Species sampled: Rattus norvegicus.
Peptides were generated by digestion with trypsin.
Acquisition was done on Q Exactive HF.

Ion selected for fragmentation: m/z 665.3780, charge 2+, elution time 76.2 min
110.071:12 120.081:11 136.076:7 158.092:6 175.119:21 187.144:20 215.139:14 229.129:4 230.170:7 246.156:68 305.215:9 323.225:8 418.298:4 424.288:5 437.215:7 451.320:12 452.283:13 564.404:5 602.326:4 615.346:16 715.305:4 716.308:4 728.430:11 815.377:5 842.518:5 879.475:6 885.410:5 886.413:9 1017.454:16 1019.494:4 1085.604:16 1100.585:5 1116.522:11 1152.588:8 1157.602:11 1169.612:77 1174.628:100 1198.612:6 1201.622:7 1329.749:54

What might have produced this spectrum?
(+304.21)-FYLLGADAR (confidence 99%)

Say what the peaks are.
175.119 is y1; 246.156 is y2; 602.326 is y6; 452.283 is b1; 615.346 is b2; 728.430 is b3; 158.092 is y1-NH3; 229.129 is y2-NH3; 424.288 is a1; 1329.749 is precursor; 120.081 is Imm-F; 136.076 is Imm-Y; 305.215 is whole tag

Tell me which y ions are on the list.
y1, y2 and y6.

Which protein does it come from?
Sarcosine dehydrogenase, mitochondrial (Sardh, Q64380), residues 580 to 588.